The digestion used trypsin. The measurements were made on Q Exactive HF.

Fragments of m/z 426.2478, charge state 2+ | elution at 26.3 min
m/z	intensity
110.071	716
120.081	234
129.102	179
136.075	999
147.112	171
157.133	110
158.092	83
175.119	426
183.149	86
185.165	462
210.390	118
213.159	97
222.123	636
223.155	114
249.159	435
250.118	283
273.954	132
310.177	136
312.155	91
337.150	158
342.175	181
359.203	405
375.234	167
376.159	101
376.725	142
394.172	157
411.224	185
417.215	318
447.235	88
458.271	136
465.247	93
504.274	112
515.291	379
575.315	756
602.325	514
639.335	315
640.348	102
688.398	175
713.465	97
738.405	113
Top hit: LVEVTYK
Match confidence: very high
Chemical formula: C40H66N8O12
Matched intensity: 26%
Bonds covered: 5 of 6
Labelled peaks:
mz,ion
129.102,y1-H2O
136.075,Imm-Y
147.112,y1
185.165,a2
213.159,b2
310.177,y2
411.224,y3
639.335,y5
738.405,y6